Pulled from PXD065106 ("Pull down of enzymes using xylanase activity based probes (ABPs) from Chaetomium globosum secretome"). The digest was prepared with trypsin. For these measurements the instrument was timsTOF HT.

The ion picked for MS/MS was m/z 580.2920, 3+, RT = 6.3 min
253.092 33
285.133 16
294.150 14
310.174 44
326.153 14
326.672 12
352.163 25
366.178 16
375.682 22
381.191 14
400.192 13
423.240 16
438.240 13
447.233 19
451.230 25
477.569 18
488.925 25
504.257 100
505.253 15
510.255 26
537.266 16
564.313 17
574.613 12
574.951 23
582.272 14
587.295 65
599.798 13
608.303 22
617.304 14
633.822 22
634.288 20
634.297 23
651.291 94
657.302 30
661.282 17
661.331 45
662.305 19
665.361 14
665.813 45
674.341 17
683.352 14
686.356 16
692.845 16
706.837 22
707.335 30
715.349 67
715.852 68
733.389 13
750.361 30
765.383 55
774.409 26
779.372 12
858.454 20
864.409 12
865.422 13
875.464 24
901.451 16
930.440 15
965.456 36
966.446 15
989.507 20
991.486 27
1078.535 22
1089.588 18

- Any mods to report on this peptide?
  Yes, record cyclisation to pyroglutamate on the N-terminus and oxidation on M11.

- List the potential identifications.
  (-17.03)-QVVVDHITNVM(+15.99)GHYK
Chance of being right: 99%

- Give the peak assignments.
  - int. DH, 253.092
- y5-CH4SO^2, 294.150
- b3, 310.174
- y5^2, 326.153
- int. VDH, 352.163
- int. DHI, 366.178
- y6^2, 375.682
- b8^2, 438.240
- y3, 447.233
- int. VVDH, 451.230
- y4, 504.257
- y13^3, 510.255
- precursor-NH3^3, 574.613
- precursor-NH3^3 M+1, 574.951
- y5-CH4SO, 587.295
- y10-NH3^2, 599.798
- y10^2, 608.303
- y5, 651.291
- y11-NH3^2, 657.302
- b6, 661.331
- y11^2, 665.813
- b13-NH3^2, 706.837
- b13-NH3^2 M+1, 707.335
- b13^2, 715.349
- b13^2 M+1, 715.852
- y6, 750.361
- b7, 774.409
- y7, 864.409
- b8, 875.464
- y8-CH4SO, 901.451
- y8, 965.456
- b9, 989.507
- y9, 1078.535